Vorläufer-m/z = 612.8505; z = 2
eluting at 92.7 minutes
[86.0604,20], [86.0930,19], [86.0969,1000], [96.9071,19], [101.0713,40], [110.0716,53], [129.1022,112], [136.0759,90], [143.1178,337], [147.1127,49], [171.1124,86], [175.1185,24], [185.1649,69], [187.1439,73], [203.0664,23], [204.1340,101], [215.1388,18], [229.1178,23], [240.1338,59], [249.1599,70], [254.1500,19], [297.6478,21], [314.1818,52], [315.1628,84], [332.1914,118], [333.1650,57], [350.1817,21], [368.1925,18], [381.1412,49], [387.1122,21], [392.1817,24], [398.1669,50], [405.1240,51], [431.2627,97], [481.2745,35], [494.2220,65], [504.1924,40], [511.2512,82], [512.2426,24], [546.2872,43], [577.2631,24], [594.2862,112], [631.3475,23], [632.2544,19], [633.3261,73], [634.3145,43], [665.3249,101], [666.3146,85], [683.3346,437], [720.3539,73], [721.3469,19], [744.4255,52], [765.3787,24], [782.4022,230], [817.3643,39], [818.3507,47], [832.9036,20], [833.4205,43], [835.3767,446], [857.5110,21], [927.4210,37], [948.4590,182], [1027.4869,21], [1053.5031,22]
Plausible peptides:
#1 [-17.0265]-QKQILQENLK	confident
Modifications: cyclisation to pyroglutamate on the N-terminus | Formula: C54H93N15O17 | Calculated mass: 1223.6874 Da | Neutral mass: 1223.686 Da
Peaks accounted for: 86.0969 -> immonium L/I, 101.0713 -> immonium Q, 129.1022 -> y1-H2O, 147.1127 -> y1, 240.1338 -> b2, 350.1817 -> b3-H2O, 368.1925 -> b3, 481.2745 -> b4, 744.4255 -> y6, 857.5110 -> y7

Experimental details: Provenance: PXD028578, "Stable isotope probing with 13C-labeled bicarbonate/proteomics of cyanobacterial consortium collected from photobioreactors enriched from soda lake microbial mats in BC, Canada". Proteins were subjected to digestion with trypsin. The peptide ions were fragmented by HCD; the mass spectrometer was Q Exactive.